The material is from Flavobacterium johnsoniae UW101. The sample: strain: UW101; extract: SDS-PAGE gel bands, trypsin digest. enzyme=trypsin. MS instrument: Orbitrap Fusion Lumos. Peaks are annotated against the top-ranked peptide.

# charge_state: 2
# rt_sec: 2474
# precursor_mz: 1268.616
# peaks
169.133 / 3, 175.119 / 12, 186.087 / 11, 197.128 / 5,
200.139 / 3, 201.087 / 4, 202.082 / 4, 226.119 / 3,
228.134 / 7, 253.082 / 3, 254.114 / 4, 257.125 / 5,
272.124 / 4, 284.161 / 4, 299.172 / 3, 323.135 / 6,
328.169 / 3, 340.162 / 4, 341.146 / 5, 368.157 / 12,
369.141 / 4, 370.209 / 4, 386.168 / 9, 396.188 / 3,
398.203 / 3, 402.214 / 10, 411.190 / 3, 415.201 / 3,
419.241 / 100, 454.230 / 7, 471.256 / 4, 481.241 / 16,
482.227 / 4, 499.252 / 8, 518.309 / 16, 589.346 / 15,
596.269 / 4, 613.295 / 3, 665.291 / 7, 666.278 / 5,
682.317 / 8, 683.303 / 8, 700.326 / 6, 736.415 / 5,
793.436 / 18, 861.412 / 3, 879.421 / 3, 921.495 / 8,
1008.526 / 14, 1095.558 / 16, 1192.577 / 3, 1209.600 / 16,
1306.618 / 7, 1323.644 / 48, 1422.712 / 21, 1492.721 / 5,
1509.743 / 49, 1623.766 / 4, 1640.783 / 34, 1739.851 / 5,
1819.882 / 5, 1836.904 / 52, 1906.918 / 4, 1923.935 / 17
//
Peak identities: 169.133 (internal PV-CO), 175.119 (y1), 186.087 (internal AN), 197.128 (internal PV), 200.139 (internal NL-CO), 201.087 (b2), 202.082 (internal NS), 228.134 (internal NL), 254.114 (b3-H2O), 257.125 (internal AAN), 272.124 (b3), 284.161 (internal SPV), 299.172 (internal ANL), 328.169 (internal PVM), 368.157 (b4-H2O), 369.141 (b4-NH3), 370.209 (internal AANL), 386.168 (b4), 398.203 (internal NSPV), 402.214 (y3-NH3), 415.201 (internal SPVM), 419.241 (y3), 471.256 (a5), 481.241 (b5-H2O), 482.227 (b5-NH3), 499.252 (b5), 518.309 (y4), 589.346 (y5), 596.269 (b6-NH3), 613.295 (b6), 682.317 (b7-H2O), 683.303 (b7-NH3), 700.326 (b7), 736.415 (y6), 793.436 (y7), 879.421 (b9-NH3), 921.495 (y8), 1008.526 (y9), 1095.558 (y10), 1192.577 (y11-NH3), 1209.600 (y11), 1306.618 (y12-NH3), 1323.644 (y12), 1422.712 (y13), 1492.721 (y14-NH3), 1509.743 (y14), 1623.766 (y15-NH3), 1640.783 (y15), 1739.851 (y16), 1819.882 (y17-NH3), 1836.904 (y17), 1906.918 (y18-NH3), 1923.935 (y18)
Assignment: EAANLNSPVMSVNNSSQGFAVPFR, firm, 99%
Molecular formula: C109H170N32O36S; Calculated mass: 2535.2176 Da; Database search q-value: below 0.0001; Observed mass: 2535.217 Da; Order not fixed by the main ion series: E1-A2, P22-F23